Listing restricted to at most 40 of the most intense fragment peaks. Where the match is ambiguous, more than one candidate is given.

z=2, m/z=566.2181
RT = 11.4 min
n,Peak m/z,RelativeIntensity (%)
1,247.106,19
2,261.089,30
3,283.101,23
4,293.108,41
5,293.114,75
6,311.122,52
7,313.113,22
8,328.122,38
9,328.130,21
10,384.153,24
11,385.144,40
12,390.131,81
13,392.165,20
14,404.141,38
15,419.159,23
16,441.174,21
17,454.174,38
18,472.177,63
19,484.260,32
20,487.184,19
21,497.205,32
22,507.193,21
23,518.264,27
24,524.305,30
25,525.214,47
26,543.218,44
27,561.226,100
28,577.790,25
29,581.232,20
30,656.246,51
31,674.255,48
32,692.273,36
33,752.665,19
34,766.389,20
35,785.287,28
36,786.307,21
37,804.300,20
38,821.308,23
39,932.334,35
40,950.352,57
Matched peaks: 311.122 = y2, 786.307 = y7, 561.226 = b8, 692.273 = b9, 821.308 = b10, 950.352 = b11, 293.114 = y2-H2O, 328.122 = b5-H2O, 385.144 = b6-H2O, 472.177 = b7-H2O, 543.218 = b8-H2O, 674.255 = b9-H2O, 932.334 = b11-H2O, 261.089 = internal-ME, 390.131 = internal-MEE, 419.159 = internal-SAME
Leading candidate: GGSGSGSAMEEY 0.90
Monoisotopic mass: 1130.4186 Da
Precursor error: +2.7 ppm
Bond coverage: 5 of 11
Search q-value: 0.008
Measured neutral mass: 1130.422 Da
Stretches of unproven order: G1-S5, G6-A8

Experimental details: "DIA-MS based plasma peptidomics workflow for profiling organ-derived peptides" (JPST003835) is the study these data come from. Species of origin: Mus musculus. Recorded for this sample: material: muscle; extract: endogenous peptide extract. The analysis was done without digesting the sample with a protease. Run on timsTOF HT.